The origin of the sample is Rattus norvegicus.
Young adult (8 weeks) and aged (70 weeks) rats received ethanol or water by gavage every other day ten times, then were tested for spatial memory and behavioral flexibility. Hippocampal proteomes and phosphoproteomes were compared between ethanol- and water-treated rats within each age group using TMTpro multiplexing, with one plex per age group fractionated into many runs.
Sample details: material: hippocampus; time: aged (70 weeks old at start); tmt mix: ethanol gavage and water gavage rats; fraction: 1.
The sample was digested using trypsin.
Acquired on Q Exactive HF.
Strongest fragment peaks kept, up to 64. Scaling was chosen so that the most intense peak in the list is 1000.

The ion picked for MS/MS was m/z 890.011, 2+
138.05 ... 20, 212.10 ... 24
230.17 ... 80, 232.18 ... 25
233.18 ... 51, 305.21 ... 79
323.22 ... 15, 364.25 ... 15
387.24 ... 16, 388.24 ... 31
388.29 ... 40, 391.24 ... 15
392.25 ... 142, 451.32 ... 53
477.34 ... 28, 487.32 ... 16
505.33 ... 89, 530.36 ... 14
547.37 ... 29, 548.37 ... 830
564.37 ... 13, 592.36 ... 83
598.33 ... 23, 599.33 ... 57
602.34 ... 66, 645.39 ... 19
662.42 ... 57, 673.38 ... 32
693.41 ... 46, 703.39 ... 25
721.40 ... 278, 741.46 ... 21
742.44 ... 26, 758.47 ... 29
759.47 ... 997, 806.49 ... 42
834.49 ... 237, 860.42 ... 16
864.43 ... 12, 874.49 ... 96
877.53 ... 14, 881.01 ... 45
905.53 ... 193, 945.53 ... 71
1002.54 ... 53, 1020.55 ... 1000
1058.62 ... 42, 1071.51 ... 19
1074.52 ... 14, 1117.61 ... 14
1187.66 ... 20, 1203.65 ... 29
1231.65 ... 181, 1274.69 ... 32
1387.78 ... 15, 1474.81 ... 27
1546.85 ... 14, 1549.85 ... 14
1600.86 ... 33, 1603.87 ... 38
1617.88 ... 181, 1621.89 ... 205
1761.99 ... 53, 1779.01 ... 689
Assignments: y1 +K(+304.21) 451.32 | y2 +P 548.37 | y3 +N 662.42 | y4 +P 759.47 | y5 +D 874.49 | y6 +A 945.53 | y7 +L 1058.62 | y8 +E 1187.66 | y9 +S 1274.69 | y10 +L 1387.78 | b1 +(+304.21)-S 392.25 | b2 +L 505.33 | b3 +S 592.36 | b4 +E 721.40 | b5 +L 834.49 | b6 +A 905.53 | b7 +D 1020.55 | b8 +P 1117.61 | b9 +N 1231.65 | y2-H2O 530.36 | y3-NH3 645.39 | y4-H2O 741.46 | y4-NH3 742.44 | b2-H2O 487.32 | b4-H2O 703.39 | b7-H2O 1002.54 | a1 364.25 | a2 477.34 | a3 564.37 | a4 693.41 | a5 806.49 | a6 877.53 | a9 1203.65 | precursor-H2O++ 881.01 | precursor 1779.01 | int PN 212.10 | whole tag 305.21
Best match: (+304.21)-SLSELADPNPK(+304.21) - 99%
PTMs: a TMTpro tag on the N-terminus and a TMTpro tag on K11; Monoisotopic mass: 1778.0071 Da; Intensity explained: 83%; Bond coverage: 10 of 10; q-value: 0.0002